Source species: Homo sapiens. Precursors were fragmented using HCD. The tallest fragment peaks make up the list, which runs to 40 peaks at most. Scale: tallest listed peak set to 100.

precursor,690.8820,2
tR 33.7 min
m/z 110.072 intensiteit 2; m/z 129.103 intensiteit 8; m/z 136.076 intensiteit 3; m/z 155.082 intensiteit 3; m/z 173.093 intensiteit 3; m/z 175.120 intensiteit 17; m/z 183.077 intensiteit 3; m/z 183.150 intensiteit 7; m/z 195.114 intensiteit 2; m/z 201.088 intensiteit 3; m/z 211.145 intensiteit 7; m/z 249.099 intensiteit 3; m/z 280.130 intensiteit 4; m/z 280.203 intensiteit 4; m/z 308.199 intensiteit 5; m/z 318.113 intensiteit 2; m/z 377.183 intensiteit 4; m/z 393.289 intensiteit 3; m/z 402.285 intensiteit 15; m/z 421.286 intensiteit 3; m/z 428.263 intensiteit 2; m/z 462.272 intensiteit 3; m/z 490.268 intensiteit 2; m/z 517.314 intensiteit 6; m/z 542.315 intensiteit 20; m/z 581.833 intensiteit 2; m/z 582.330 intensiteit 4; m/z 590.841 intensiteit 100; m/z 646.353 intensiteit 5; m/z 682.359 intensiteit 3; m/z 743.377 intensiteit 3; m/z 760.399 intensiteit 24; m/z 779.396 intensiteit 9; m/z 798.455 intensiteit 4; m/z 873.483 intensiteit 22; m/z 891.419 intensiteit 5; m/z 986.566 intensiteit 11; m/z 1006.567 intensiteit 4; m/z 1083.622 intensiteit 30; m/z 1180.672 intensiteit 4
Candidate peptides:
  EAPPLINEDVKR 99%
Mods: none | Precursor mass error: +6.2 ppm | Matched intensity: 84% | Bonds covered: 9 of 11 | Protein: Dolichyl-diphosphooligosaccharide--protein glycosyltransferase subunit 1 (RPN1, P04843) | Measured neutral mass: 1379.749 Da | Residues whose order the peaks leave open: E1-A2, V10-K11
Peak annotations: 173.093 is a(2), 175.120 is y(1), 183.077 is b(2)-H2O, 183.150 is int PL-CO, 195.114 is int PP, 201.088 is b(2), 211.145 is int PL, 280.130 is b(3)-H2O, 308.199 is int PPL, 377.183 is b(4)-H2O, 402.285 is y(3), 421.286 is int PPLI, 490.268 is b(5)-H2O, 517.314 is y(4), 542.315 is y(9)²⁺, 581.833 is y(10)-H2O²⁺, 582.330 is y(10)-NH3²⁺, 590.841 is y(10)²⁺, 646.353 is y(5), 743.377 is y(6)-NH3, 760.399 is y(6), 873.483 is y(7), 986.566 is y(8), 1083.622 is y(9), 1180.672 is y(10)